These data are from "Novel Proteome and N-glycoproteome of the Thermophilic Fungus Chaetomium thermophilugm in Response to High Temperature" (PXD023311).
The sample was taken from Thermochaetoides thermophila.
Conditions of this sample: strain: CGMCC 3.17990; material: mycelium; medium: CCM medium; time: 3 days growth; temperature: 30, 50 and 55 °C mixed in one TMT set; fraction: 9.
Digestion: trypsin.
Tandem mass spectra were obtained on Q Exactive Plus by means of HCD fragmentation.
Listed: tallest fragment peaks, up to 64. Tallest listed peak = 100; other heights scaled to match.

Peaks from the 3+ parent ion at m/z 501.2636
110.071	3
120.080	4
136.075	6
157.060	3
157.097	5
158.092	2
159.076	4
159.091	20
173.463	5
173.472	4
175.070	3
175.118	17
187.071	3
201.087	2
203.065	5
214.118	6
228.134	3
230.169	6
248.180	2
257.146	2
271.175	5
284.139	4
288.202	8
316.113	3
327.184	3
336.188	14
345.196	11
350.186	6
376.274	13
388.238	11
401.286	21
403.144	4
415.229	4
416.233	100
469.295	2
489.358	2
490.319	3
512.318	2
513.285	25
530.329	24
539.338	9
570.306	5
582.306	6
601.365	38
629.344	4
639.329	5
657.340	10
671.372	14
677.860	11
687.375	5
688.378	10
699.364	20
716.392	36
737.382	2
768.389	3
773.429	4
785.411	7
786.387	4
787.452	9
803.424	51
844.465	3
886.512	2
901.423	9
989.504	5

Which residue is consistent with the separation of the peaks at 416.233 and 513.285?
A residue mass of 97.053, that of proline (P), matches the observed gap of 97.052.

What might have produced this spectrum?
(tmt)-DAPWSDAEILR
How sure: 99%

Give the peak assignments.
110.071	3 ?
120.080	4 ?
136.075	6 ?
157.060	3 ?
157.097	5 ?
158.092	2 y1-NH3
159.076	4 int. DA-CO
159.091	20 imm W
173.463	5 ?
173.472	4 ?
175.070	3 int. SD-CO
175.118	17 y1
187.071	3 int. DA
201.087	2 int. AE
203.065	5 int. SD
214.118	6 ?
228.134	3 ?
230.169	6 intact tag
248.180	2 ?
257.146	2 ?
271.175	5 y2-NH3
284.139	4 int. PW
288.202	8 y2
316.113	3 int. DAE
327.184	3 ?
336.188	14 ?
345.196	11 b1
350.186	6 y6-NH3^2
376.274	13 ?
388.238	11 a2
401.286	21 y3
403.144	4 int. SDAE
415.229	4 ?
416.233	100 b2
469.295	2 ?
489.358	2 ?
490.319	3 ?
512.318	2 y4-H2O
513.285	25 b3
530.329	24 y4
539.338	9 ?
570.306	5 ?
582.306	6 ?
601.365	38 y5
629.344	4 ?
639.329	5 ?
657.340	10 ?
671.372	14 a4
677.860	11 ?
687.375	5 ?
688.378	10 ?
699.364	20 b4
716.392	36 y6
737.382	2 ?
768.389	3 b5-H2O
773.429	4 ?
785.411	7 y7-H2O
786.387	4 ?
787.452	9 ?
803.424	51 y7
844.465	3 ?
886.512	2 ?
901.423	9 b6
989.504	5 y8

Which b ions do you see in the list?
b1, b2, b3, b4 and b6.

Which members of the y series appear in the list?
y1, y2, y3, y4, y5, y6, y7 and y8.

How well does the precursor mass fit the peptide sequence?
theoretical_mz=501.2665; error=-5.7 ppm.